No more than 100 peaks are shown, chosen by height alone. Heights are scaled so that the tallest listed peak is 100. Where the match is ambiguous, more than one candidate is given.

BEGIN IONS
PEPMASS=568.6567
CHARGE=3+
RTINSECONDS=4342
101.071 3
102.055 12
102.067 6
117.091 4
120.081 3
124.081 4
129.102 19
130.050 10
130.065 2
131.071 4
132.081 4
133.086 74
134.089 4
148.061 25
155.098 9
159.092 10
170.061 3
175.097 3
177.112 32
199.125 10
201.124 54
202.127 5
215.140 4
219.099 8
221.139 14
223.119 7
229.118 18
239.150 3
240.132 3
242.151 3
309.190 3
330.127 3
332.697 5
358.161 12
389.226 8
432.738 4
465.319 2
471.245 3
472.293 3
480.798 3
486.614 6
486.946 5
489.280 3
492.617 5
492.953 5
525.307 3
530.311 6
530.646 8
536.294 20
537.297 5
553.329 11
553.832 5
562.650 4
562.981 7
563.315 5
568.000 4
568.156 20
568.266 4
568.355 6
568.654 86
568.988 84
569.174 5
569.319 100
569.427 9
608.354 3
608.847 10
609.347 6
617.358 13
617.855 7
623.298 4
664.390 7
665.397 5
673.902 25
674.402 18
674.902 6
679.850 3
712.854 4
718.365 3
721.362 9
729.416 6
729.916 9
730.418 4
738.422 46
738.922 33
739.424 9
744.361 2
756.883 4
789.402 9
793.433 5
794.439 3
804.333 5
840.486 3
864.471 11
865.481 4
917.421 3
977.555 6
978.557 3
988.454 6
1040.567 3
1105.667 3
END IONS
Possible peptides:
- DLELQKIAEKFSQR-(amid)	99%
Modified residues: amidation on the C-terminus; Theoretical neutral mass: 1702.9366 Da; Precursor error: +6.8 ppm; Explained intensity: 65%; Cleavages seen: 11 of 13; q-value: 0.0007; Organism: Homo sapiens
Annotated peaks: 101.071 is imm. Q, 102.055 is imm. E, 120.081 is imm. F, 201.124 is a2, 202.127 is a2 isotope, 229.118 is b2, 242.151 is internal-LQ, 332.697 is y5++, 358.161 is b3, 389.226 is y3, 432.738 is y7++, 471.245 is b4, 489.280 is y8++, 492.617 is y12+++, 492.953 is y12+++ isotope, 530.311 is y13+++, 530.646 is y13+++ isotope, 536.294 is y4, 537.297 is y4 isotope, 553.329 is y9++, 553.832 is y9++ isotope, 562.650 is p-H2O+++, 562.981 is p-NH3+++, 563.315 is p-NH3+++ isotope, 568.654 is p+++, 568.988 is p+++ isotope, 569.319 is p+++ 2nd isotope, 608.354 is y10-H2O++, 608.847 is y10-NH3++, 609.347 is y10-NH3++ isotope, 617.358 is y10++, 617.855 is y10++ isotope, 664.390 is y5, 665.397 is y5 isotope, 673.902 is y11++, 674.402 is y11++ isotope, 674.902 is y11++ 2nd isotope, 729.416 is y12-H2O++, 729.916 is y12-NH3++, 730.418 is y12-NH3++ isotope, 738.422 is y12++, 738.922 is y12++ isotope, 739.424 is y12++ 2nd isotope, 793.433 is y6, 794.439 is y6 isotope, 840.486 is b7, 864.471 is y7, 865.481 is y7 isotope, 977.555 is y8, 978.557 is y8 isotope, 1040.567 is b9

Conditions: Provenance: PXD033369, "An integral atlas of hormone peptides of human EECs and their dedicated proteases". The sample is from Homo sapiens. Measurement was carried out with no protease digestion. The experiment used Orbitrap Exploris 480 as its mass spectrometer.